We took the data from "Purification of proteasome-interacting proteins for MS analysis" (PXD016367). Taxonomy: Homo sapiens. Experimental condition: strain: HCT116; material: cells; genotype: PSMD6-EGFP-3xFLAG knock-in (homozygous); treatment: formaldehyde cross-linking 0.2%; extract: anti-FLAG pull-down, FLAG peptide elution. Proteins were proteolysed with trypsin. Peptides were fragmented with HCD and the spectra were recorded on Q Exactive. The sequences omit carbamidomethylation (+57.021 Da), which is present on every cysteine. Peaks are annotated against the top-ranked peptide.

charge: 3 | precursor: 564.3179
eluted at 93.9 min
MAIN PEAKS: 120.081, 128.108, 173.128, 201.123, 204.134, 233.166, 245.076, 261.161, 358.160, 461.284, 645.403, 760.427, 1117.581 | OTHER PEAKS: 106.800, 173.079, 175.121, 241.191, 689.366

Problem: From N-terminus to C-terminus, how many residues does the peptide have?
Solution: Its length is 15 residues.

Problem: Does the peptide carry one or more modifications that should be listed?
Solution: None.

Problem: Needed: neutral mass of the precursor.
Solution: The m/z less the proton mass (1.00728), all multiplied by 3, is 1689.932 Da.

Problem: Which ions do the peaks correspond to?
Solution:
- 175.121: y1+ +R
- 645.403: y6+
- 760.427: y7+ +D
- 689.366: y12++
- 201.123: b2+ +SI
- 461.284: b4+ +IF
- 1117.581: b10+
- 173.128: a2+
- 233.166: IF-CO internal
- 245.076: DE internal
- 261.161: IF internal
- 358.160: IDE internal
- 120.081: F immonium

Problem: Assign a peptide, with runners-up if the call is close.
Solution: SIIFIDELDAIGTKR
Posterior probability: 99%

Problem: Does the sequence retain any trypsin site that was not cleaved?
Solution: Cleavage was missed after K14, for a total of 1.